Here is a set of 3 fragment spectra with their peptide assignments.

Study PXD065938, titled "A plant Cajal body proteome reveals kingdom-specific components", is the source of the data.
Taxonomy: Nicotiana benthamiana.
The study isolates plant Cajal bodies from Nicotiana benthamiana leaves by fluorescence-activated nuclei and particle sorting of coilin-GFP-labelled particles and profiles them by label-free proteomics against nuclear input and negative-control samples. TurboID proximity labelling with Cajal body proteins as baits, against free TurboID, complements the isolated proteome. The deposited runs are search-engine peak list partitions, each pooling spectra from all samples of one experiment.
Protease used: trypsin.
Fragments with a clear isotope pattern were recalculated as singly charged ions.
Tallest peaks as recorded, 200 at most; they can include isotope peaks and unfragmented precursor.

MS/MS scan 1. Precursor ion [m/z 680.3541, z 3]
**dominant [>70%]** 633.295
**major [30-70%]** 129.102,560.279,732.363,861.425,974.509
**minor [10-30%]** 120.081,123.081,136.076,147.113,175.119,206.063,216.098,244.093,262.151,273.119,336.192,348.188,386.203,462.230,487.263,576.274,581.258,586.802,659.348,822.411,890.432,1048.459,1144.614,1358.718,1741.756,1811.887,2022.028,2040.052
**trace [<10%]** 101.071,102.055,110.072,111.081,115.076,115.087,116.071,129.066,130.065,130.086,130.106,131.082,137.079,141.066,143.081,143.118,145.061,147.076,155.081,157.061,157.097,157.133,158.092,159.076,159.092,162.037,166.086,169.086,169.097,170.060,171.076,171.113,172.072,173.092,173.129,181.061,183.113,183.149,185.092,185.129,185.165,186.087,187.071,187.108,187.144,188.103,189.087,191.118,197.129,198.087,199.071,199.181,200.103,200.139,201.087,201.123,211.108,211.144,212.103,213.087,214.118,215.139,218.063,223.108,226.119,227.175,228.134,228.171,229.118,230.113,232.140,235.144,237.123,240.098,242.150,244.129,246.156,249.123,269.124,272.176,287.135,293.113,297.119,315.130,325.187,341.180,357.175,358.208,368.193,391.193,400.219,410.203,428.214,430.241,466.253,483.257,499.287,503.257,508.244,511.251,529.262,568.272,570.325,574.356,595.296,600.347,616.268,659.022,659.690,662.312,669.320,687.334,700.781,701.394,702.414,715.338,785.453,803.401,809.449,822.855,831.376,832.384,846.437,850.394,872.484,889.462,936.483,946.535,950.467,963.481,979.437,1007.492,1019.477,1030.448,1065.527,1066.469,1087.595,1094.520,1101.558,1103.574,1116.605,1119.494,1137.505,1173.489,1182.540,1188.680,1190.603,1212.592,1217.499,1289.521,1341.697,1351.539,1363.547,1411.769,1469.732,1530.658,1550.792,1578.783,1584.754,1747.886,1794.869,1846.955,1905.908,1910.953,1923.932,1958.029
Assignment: KVNLDKEFESM[Oxidation]QLLSNK
Estimated probability: 0.90
PTMs: oxidation on M11 | Monoisotopic mass: 2038.0405 Da | Mass error: -0.0 ppm | Intensity explained: 19% | Bonds covered: 14 of 16
Ions assigned: 147.113 y1 +K, 131.082 y2^2 +N, 348.188 y3 +S, 574.356 y5 +LL, 702.414 y6 +Q, 936.483 y8 +SM[Oxidation], 1065.527 y9 +E, 1212.592 y10 +F, 1469.732 y12 +KE, 1584.754 y13 +D, 1811.887 y15 +NL, 1910.953 y16 +V, 228.171 b2 +KV, 570.325 b5 +NLD, 1103.574 b9, 1190.603 b10 +S, 669.320 b11^2 +M[Oxidation], 1578.783 b13 +QL, 846.437 b14^2 +L, 129.102 y1-18, 130.086 y1-17, 244.129 y2-17, 166.086 y3-17^2, 785.453 y7-64, 872.484 y8-64, 662.312 y11-18^2, 1747.886 y15-64, 1794.869 y15-17, 1846.955 y16-64, 211.144 b2-17, 325.187 b3-17, 809.449 b7-18, 586.802 b10-18^2, 1550.792 a13, 659.022 parent-64^3, 101.071 immonium Q, 102.055 immonium E, 120.081 immonium F, 130.106 y1-18 M+1

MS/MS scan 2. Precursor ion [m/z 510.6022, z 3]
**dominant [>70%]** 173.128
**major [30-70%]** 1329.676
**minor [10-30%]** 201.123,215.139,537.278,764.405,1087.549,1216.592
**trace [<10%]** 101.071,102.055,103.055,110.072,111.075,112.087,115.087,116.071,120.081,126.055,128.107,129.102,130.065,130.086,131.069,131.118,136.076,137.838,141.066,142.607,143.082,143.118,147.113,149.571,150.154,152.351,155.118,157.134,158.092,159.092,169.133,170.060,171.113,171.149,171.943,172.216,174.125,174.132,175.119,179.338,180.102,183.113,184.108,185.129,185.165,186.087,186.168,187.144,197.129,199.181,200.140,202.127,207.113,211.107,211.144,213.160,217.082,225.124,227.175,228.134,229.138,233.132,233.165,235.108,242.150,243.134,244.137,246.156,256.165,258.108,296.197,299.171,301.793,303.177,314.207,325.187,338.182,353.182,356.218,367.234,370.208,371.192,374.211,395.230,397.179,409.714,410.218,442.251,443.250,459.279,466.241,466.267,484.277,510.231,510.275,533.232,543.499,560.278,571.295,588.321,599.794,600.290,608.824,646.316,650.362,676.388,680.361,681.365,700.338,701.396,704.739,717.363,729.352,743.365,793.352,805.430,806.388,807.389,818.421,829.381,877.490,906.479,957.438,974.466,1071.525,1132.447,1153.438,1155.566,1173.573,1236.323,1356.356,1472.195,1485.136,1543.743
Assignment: SLLEIQEEEQRR
Estimated probability: 0.99
PTMs: none | Monoisotopic mass: 1528.7845 Da | Mass error: +0.2 ppm | Intensity explained: 63% | Bonds covered: 8 of 11
Ions assigned: 175.119 y1 +R, 459.279 y3 +QR, 588.321 y4 +E, 717.363 y5 +E, 974.466 y7 +QE, 1087.549 y8 +I, 1216.592 y9 +E, 1329.676 y10 +L, 201.123 b2 +SL, 314.207 b3 +L, 443.250 b4 +E, 1071.525 b9, 158.092 y1-17, 442.251 y3-17, 571.295 y4-17, 700.338 y5-17, 829.381 y6-17, 957.438 y7-17, 599.794 y9-18^2, 183.113 b2-18, 296.197 b3-18, 173.128 a2, 199.181 int(LL-28), 215.139 int(LE-28), 225.124 int(LE-18), 227.175 int(LL), 242.150 int(IQ), 243.134 int(LE), 258.108 int(QE), 353.182 int(EIQ-18), 356.218 int(LLE), 371.192 int(EIQ), 484.277 int(LEIQ), 101.071 immonium Q, 102.055 immonium E, 112.087 immonium R-17, 174.132 a2 M+1, 202.127 b2 M+1, 244.137 int(LE) M+1, 600.290 y9-18^2 M+1

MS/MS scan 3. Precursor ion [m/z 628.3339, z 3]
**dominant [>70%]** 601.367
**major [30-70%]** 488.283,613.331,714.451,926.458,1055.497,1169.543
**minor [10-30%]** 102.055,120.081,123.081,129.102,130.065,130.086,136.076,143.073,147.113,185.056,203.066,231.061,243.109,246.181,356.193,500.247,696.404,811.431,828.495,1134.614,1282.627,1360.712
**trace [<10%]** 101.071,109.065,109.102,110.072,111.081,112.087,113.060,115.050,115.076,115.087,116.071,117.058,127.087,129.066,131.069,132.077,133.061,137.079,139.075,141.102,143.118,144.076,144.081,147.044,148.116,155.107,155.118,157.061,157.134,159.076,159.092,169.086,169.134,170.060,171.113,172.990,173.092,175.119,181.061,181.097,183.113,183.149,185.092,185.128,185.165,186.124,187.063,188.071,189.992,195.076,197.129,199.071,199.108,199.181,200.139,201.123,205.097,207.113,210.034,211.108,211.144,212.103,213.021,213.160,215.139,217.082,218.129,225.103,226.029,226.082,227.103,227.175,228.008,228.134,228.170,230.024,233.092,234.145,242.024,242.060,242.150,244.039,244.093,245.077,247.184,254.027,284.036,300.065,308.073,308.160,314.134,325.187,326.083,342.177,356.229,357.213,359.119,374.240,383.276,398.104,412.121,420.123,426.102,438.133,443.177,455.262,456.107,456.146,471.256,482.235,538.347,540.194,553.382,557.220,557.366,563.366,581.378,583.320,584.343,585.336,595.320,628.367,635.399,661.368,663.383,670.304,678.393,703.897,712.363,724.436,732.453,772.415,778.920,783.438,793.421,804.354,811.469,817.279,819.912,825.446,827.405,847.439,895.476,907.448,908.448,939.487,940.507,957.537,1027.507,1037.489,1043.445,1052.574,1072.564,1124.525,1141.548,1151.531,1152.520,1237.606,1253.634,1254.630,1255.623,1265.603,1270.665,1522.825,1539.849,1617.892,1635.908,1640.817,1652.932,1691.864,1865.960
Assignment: DDLRLPTDENLLNQVK
Estimated probability: 0.99
PTMs: none | Monoisotopic mass: 1881.9796 Da | Mass error: +0.1 ppm | Intensity explained: 65% | Bonds covered: 13 of 15
Ions assigned: 147.113 y1 +K, 246.181 y2 +V, 374.240 y3 +Q, 488.283 y4 +N, 601.367 y5 +L, 714.451 y6 +L, 828.495 y7 +N, 957.537 y8 +E, 1072.564 y9 +D, 1270.665 y11 +PT, 1539.849 y13 +RL, 1652.932 y14 +L, 231.061 b2 +DD, 500.247 b4 +LR, 613.331 b5 +L, 811.431 b7 +PT, 926.458 b8 +D, 1055.497 b9 +E, 1169.543 b10 +N, 1282.627 b11 +L, 129.102 y1-18, 130.086 y1-17, 228.170 y2-18, 356.229 y3-18, 357.213 y3-17, 471.256 y4-17, 584.343 y5-17, 811.469 y7-17, 940.507 y8-17, 1253.634 y11-17, 1522.825 y13-17, 1635.908 y14-17, 482.235 b4-18, 595.320 b5-18, 793.421 b7-18, 1037.489 b9-18, 1151.531 b10-18, 1152.520 b10-17, 1265.603 b11-17, 203.066 a2, 585.336 a5, 783.438 a7, 1027.507 a9, 1141.548 a10, 1254.630 a11, 171.113 int(PT-28), 181.097 int(PT-18), 183.149 int(LP-28), 199.071 int(TD-18), 199.108 int(PT), 199.181 int(LL-28), 200.139 int(NL-28), 211.144 int(LP), 217.082 int(TD), 226.082 int(EN-18), 227.175 int(LL), 228.134 int(NL), 243.109 int(NQ), 244.093 int(EN), 245.077 int(DE), 314.134 int(PTD), 342.177 int(NQV), 356.193 int(LNQ), 359.119 int(DEN), 383.276 int(LRL), 443.177 int(PTDE), 455.262 int(NLLN), 557.220 int(PTDEN), 670.304 int(PTDENL), 101.071 immonium Q, 102.055 immonium E, 112.087 immonium R-17, 148.116 y1 M+1, 247.184 y2 M+1, 1255.623 a11 M+1